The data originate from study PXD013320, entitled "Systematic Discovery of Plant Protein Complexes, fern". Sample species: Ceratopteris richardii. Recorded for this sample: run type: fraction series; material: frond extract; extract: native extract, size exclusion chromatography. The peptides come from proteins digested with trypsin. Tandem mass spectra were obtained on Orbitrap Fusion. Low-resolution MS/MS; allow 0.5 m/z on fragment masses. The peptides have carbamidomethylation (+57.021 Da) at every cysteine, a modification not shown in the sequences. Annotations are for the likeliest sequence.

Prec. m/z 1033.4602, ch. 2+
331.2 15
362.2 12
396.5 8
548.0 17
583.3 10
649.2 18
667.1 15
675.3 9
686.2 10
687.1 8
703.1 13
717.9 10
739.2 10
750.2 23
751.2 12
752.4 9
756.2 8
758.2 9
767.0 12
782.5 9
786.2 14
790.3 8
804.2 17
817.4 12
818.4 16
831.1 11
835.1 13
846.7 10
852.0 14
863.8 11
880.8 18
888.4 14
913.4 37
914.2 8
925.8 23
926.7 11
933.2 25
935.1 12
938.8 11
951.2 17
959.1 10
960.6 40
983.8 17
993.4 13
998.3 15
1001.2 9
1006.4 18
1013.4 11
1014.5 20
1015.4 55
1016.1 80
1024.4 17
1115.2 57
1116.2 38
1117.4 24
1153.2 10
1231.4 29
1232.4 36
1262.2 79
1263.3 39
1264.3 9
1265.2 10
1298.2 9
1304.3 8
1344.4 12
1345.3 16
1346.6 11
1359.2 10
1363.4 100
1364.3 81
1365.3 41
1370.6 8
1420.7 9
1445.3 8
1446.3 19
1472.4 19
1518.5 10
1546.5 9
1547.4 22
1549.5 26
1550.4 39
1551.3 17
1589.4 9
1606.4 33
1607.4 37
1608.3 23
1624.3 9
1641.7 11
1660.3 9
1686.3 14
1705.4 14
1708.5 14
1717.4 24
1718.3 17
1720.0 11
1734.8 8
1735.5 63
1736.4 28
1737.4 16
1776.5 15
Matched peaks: 362.2 y4, 548.0 y5, 649.2 y6, 750.2 y7, 913.4 y8, 1115.2 y10, 1262.2 y11, 1363.4 y12, 1549.5 y13, 1606.4 y14, 983.8 y18²⁺, 703.1 b7, 804.2 b8, 951.2 b9, 1153.2 b11, 1518.5 b14, 786.2 b8-H2O, 933.2 b9-H2O, 1024.4 precursor-H2O²⁺, 751.2 y7 iso1, 914.2 y8 iso1, 1116.2 y10 iso1, 1263.3 y11 iso1, 1364.3 y12 iso1, 1607.4 y14 iso1
Candidate sequences:
1. VGDSTGWTFSDYTTWASGK, probability 99%
Mods: none; Calculated mass: 2064.9065 Da; Precursor mass error: -0.3 ppm; Explained intensity: 38%; Bond coverage: 11 of 18; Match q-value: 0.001; Source protein: Phytocyanin domain-containing protein (KP509_35G022000, A0A8T2QF54); Location: 36-54; Measured neutral mass: 2064.906 Da; Residues the ladder does not order: G2-T5, S10-D11, A16-K19